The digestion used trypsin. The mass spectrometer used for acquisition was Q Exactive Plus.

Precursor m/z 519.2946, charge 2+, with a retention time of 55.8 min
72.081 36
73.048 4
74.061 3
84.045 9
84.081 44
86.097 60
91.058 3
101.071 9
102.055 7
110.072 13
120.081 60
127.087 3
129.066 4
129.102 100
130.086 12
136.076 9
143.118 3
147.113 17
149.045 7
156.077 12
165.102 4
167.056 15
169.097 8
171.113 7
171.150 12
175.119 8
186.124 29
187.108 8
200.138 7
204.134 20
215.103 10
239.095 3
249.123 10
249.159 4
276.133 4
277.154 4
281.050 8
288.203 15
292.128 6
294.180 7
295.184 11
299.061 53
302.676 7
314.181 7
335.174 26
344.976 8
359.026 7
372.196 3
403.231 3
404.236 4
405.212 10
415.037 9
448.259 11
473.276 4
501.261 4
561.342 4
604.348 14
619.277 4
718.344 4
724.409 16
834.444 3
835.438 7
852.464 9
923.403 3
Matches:
#1 GKQYLIMGK | near certain
Modifications: none
Chemical formula: C47H80N12O12S
Monoisotopic mass: 1036.5739 Da
Precursor error: +0.7 ppm
Explained intensity: 50%
Cleavages seen: 7 of 8
Order taken from the database: G1-K2
Peak annotations:
ion	m/z
y1	147.11
y2	204.13
y3	335.17
y4	448.26
y5	561.34
y6	724.41
y7	852.46
b2	186.12
b3	314.18
y1-H2O	129.10
y1-NH3	130.09
y2-NH3	187.11
y7-NH3	835.44
b2-NH3	169.10
int. QYL	405.21
Imm-Q-NH3	84.05
Imm-K-NH3	84.08
Imm-L/I	86.10
Imm-Q	101.07
Imm-Y	136.08